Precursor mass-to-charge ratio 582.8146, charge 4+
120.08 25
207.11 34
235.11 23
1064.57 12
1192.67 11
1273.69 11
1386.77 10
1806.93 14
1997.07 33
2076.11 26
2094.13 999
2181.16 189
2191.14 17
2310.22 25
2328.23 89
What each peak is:
- 120.08: imm(F)
- 207.11: a2
- 235.11: b2
- 1064.57: y8
- 1192.67: y9
- 1997.07: y16
- 2076.11: y17-H2O
- 2094.13: y17
- 2181.16: y18
- 2328.23: prec
Matches: {"FSPSDRVYALKDKLQYELR": "90%"}
Modified residues: none
Formula: C106H166N28O31
Monoisotopic mass: 2327.2274 Da
Precursor mass error: +0.8 ppm
Explained intensity: 95%
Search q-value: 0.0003
Protein: Interleukin 21 receptor (IL21R, E1BBE5)
Organism: Bos taurus

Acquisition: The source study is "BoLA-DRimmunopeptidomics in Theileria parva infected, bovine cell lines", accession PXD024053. Sample origin: Bos taurus. No enzymatic digestion preceded the measurement of these peptides.